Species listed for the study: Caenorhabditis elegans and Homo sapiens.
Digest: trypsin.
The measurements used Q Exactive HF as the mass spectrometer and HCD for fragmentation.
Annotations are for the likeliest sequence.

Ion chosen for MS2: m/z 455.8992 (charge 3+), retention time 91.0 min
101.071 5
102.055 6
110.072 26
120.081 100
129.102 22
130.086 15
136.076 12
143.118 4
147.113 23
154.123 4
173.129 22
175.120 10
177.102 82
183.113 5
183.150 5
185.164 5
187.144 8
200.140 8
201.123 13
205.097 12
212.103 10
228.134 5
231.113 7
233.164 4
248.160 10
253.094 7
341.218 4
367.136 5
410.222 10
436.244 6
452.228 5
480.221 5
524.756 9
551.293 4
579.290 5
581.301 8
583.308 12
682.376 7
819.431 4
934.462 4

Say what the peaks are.
147.113,y1
248.160,y2
436.244,y4
583.308,y5
682.376,y6
819.431,y7
410.222,y7(2+)
934.462,y8
524.756,y9(2+)
581.301,y10(2+)
205.097,b2
129.102,y1-H2O
130.086,y1-NH3
177.102,a2
200.140,int(LN-CO)
228.134,int(LN)
253.094,int(DH)
367.136,int(NDH)
480.221,int(LNDH)
110.072,Imm-H
120.081,Imm-F

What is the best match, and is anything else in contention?
1) GFLNDHVFSTTK (very high)

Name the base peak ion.
Ion: Imm-F. m/z: 120.081. Corresponds to the immonium ion of phenylalanine.

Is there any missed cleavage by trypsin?
It has none.

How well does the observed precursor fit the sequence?
Since the calculated m/z is 455.8981, the error works out to +2.4 ppm.

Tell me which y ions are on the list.
y1, y2, y4, y5, y6, y7, y8, y9 and y10.